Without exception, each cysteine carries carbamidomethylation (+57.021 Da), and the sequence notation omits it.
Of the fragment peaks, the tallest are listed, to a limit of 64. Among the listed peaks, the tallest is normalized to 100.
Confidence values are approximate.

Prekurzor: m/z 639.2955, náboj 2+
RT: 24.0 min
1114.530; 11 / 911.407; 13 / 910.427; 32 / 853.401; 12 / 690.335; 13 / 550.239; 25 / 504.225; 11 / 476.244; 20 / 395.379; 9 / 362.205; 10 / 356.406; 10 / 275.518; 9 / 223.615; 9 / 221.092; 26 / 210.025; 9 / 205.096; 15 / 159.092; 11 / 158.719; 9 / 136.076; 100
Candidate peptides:
- YGFGYDVNTNK - 0.99
Modified residues: none
Chemical formula: C58H80N14O19
Calculated mass: 1276.5724 Da
Precursor mass error: +3.2 ppm
Neutral mass: 1276.576 Da
Residues whose order the peaks leave open: D6-V7, T9-K11
Peaks accounted for:
| m/z | ion |
|---|---|
| 362.205 | y3 +TNK |
| 476.244 | y4 +N |
| 690.335 | y6 +DV |
| 853.401 | y7 +Y |
| 910.427 | y8 +G |
| 1114.530 | y10 +GF |
| 221.092 | b2 +YG |
| 205.096 | int(GF) |
| 136.076 | imm. Y |

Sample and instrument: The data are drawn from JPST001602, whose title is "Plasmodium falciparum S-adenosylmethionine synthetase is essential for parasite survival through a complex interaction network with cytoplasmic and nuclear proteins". Biotin labelling (50 µM); streptavidin bead enrichment; SP3 tryptic digestion; nanoLC on HSS-T3 C18 with a 40-min gradient; Orbitrap Exploris 480 positive-mode DDA Top10; label-free quantification in MaxQuant; three technical replicates. Sample conditions: organism: Plasmodium falciparum; strain: NF54; extract: streptavidin pull-down of biotinylated proteins; method: nanoLC-MS/MS Orbitrap Exploris 480 DDA positive mode. Digestion enzyme: trypsin. Method used for fragmentation: HCD.